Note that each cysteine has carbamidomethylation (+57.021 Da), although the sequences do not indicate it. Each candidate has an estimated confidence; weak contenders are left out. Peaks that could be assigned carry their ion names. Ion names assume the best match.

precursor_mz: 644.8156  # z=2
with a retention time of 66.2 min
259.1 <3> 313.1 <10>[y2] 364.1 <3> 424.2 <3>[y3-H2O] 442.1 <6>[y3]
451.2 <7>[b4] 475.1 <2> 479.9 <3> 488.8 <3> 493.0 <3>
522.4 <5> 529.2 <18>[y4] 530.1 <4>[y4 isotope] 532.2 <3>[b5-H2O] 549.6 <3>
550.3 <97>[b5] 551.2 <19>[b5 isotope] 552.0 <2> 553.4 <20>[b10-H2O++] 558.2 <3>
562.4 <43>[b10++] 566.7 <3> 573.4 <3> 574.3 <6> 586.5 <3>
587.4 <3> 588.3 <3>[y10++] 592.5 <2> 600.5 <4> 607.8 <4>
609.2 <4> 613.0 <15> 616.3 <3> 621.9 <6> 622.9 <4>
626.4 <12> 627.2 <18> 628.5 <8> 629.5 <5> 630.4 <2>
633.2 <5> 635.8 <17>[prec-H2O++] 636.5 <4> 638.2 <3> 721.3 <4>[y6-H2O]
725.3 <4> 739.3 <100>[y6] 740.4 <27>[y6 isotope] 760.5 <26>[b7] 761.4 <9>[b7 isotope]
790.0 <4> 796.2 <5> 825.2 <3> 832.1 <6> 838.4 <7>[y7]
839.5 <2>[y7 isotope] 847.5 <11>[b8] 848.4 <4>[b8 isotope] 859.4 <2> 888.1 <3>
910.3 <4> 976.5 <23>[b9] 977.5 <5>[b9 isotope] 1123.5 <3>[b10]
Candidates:
* IHAEVPLSEM(+15.99)F (confident, 99%)
Mods: oxidation on M10; Molecular formula: C58H89N13O18S; Precursor error: -0.2 ppm; Intensity explained: 72%; Backbone bonds with an ion: 7 of 10; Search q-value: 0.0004; Taxon: Escherichia coli; Observed mass: 1287.617 Da; Residues whose order the peaks leave open: H2-E4, P6-L7

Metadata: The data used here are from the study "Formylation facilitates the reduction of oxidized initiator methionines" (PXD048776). The sample originates from Escherichia coli. The sample: method: C18 nanoLC, Orbitrap Fusion Lumos, positive mode, DDA CID. The peptides come from proteins digested with trypsin. Which fragmentation method? CID. Fragment m/z values are accurate only to about 0.5.